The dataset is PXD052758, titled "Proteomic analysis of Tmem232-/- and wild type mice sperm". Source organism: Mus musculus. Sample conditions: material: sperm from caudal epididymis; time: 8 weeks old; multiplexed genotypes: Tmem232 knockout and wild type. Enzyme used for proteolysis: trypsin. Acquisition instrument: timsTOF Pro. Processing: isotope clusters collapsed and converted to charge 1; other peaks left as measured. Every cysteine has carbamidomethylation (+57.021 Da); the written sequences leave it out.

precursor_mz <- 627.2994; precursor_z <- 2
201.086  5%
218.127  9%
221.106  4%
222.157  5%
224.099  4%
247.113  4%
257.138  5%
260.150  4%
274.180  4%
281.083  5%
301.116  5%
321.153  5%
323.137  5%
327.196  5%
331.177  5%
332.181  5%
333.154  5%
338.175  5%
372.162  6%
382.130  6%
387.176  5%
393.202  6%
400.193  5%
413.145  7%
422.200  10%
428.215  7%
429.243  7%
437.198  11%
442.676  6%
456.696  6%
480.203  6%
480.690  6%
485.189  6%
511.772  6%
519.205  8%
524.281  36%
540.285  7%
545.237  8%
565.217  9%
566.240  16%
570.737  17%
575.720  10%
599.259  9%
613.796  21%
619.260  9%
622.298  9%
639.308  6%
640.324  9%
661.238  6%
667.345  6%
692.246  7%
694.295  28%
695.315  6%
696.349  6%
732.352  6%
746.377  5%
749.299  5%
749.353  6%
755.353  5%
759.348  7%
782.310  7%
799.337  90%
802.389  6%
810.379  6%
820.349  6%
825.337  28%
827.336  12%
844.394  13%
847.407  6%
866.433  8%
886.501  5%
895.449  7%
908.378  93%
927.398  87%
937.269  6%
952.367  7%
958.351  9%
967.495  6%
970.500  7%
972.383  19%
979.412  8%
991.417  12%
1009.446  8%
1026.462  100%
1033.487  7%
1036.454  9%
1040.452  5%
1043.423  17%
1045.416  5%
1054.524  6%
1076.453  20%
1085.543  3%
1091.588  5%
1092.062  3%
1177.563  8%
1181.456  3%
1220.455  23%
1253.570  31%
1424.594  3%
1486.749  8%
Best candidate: NIVQCDSYVR - 99%
Modified residues: only the fixed ones
Molecular formula: C52H84N16O18S
Precursor error: -2.2 ppm
Bond coverage: 5 of 9
Protein match: NFX1-type zinc finger-containing protein 1 (Znfx1, Q8R151)
Location: 528-537
Protein's organism: Mus musculus
Precursor neutral mass: 1252.584 Da
Residues whose order the peaks leave open: N1-I2, S7-R10
Assignments:
1026.462 y8
799.337 y6
927.398 y7
524.281 y4
1009.446 y8-NH3
782.310 y6-NH3
639.308 y5